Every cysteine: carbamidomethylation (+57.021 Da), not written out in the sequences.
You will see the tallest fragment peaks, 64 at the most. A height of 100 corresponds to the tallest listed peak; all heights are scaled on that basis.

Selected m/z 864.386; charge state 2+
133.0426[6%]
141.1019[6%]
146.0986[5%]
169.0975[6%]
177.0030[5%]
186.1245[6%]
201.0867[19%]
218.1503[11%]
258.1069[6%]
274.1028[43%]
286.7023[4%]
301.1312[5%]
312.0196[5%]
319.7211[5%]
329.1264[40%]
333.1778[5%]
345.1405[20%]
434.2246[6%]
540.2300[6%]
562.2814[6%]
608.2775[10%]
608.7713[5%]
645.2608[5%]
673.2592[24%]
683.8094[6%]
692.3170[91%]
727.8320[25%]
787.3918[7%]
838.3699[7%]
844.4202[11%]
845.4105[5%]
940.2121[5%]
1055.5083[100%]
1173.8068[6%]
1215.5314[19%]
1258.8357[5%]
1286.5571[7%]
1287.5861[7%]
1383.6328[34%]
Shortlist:
#1 SGEAPACPNGPQGATDAK, probability 0.99
Modifications: only the fixed ones
Explained intensity: 86%
Cleavages seen: 11 of 17
Interpreted peaks: [(218.1503, "y2"), (333.1778, "y3"), (434.2246, "y4"), (562.2814, "y6"), (787.3918, "y8"), (844.4202, "y9"), (1055.5083, "y11"), (1215.5314, "y12"), (608.2775, "y12(2+)"), (1286.5571, "y13"), (1383.6328, "y14"), (692.3170, "y14(2+)"), (727.8320, "y15(2+)"), (274.1028, "b3"), (345.1405, "b4"), (673.2592, "b7"), (683.8094, "y14-NH3(2+)"), (645.2608, "a7"), (141.1019, "int AP-CO"), (169.0975, "int AP"), (201.0867, "int EA"), (258.1069, "int GEA"), (329.1264, "int PAC"), (133.0426, "imm. C(cam)")]

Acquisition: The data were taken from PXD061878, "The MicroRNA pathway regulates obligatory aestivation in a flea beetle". Species: Psylliodes chrysocephalus. Whole bodies of four females pooled, urea/thiourea extraction, chloroform/methanol precipitation, trypsin digestion in RapiGest, C18 StageTip cleanup; nano-LC reversed phase on Q Exactive HF, data-dependent top-10 HCD, label-free quantification in MaxQuant. Proteolysis was carried out with trypsin. The method of fragmentation was HCD.